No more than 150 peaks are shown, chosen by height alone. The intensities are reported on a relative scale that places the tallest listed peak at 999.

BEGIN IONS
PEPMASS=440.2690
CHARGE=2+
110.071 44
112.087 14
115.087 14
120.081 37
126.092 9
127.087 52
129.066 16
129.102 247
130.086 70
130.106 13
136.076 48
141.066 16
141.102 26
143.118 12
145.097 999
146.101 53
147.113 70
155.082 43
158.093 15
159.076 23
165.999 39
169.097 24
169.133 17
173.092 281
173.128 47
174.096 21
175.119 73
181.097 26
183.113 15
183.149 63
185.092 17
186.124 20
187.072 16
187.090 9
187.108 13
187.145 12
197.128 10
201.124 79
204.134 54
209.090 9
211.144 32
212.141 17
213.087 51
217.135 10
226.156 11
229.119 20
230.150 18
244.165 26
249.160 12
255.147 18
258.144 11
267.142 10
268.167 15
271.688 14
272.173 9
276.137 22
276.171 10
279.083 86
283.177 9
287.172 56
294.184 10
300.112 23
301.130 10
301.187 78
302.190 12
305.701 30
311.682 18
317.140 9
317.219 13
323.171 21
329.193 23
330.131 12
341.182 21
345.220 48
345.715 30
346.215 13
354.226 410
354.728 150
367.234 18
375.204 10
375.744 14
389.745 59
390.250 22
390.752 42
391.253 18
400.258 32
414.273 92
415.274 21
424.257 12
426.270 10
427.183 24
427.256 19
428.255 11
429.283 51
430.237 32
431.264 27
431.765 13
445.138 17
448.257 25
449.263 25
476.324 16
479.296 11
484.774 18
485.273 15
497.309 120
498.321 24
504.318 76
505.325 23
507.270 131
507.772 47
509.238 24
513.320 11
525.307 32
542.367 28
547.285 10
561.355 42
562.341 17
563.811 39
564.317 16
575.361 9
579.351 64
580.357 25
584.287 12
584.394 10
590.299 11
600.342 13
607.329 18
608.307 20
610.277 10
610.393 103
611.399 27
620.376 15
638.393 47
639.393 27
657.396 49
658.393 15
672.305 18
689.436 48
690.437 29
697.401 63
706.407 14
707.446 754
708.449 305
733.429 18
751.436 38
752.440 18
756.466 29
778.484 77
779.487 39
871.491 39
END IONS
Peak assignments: y1-H2O+ = 129.102; y1+ = 147.113; y1-NH3+ = 130.086; b3+ = 287.172; y2+ = 204.134; imm. Y = 136.076; y7+ = 751.436; b4+ = 400.258; precursor-H2O++ = 431.264; b2-NH3+ = 169.097; b2+ = 186.124; y7+ isotope = 752.440; b7+ = 733.429; y1-H2O+ isotope = 130.106; y3+ = 317.219; precursor-H2O++ isotope = 431.765; y2-NH3+ = 187.108
Assignment: KGTIYIGK
Confidence in the match: very likely, 90%
Formula: C41H70N10O11; Theoretical neutral mass: 878.5226 Da; Backbone bonds with an ion: 7 of 7; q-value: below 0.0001; From protein: Histone-lysine N-methyltransferase ASH1L (ASH1L, Q9NR48); Protein positions: 1042-1049; Species: Homo sapiens; Measured neutral mass: 878.523 Da; Stretches of unproven order: none

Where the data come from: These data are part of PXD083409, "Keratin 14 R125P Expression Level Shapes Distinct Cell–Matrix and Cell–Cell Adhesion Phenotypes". Material from Homo sapiens was analysed. Digestion of the proteins employed trypsin. The instrument in this experiment was Q Exactive HF.